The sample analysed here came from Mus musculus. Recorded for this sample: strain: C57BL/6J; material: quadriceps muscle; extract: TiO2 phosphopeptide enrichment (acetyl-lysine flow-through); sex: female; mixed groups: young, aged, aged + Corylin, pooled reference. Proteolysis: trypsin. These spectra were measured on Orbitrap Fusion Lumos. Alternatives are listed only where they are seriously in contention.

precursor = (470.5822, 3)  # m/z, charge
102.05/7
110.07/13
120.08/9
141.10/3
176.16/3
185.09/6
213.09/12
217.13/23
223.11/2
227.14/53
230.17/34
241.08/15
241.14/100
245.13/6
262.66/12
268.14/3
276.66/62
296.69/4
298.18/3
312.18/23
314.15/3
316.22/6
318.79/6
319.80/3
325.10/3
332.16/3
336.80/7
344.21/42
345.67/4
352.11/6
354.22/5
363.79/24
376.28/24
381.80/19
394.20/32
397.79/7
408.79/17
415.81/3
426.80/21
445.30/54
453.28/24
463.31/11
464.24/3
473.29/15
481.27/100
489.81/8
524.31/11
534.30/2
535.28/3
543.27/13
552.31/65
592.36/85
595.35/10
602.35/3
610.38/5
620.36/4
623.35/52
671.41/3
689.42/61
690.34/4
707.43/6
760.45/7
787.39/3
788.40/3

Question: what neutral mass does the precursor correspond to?
Evaluating 3 × (m/z − 1.00728) gives 1408.725 Da.

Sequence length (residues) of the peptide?
Its length is 8 residues.

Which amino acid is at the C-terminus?
K (lysine).

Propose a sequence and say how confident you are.
[+229.1629]-NHAAPFS[+79.9663]K[+229.1629]
P(correct): 99%
Other possibilities: n/a

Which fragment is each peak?
- y1, 376.28
- y2, 543.27
- y3, 690.34
- y3++, 345.67
- y4, 787.39
- y4++, 394.20
- b1, 344.21
- b2, 481.27
- b2++, 241.14
- b3, 552.31
- b3++, 276.66
- b4, 623.35
- b4++, 312.18
- y2-H3PO4, 445.30
- y3-H3PO4, 592.36
- y3-H3PO4++, 296.69
- y4-H3PO4, 689.42
- y5-H3PO4, 760.45
- b2-NH3, 464.24
- b3-H2O, 534.30
- b3-NH3, 535.28
- b3-NH3++, 268.14
- a1, 316.22
- a2, 453.28
- a3, 524.31
- a4, 595.35
- int PF-CO, 217.13
- int PF, 245.13
- imm H, 110.07
- imm F, 120.08
- intact tag, 230.17
- y4 13C, 788.40

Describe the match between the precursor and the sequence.
Calculation gives m/z 470.5829, hence an error of -1.6 ppm.

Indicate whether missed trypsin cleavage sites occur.
The peptide contains none.

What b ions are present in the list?
b1, b2, b3 and b4.

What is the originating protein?
Heat shock protein 105 kDa (Hsph1, Q61699), residues 423 to 430; number of other genes with the same peptide: 1.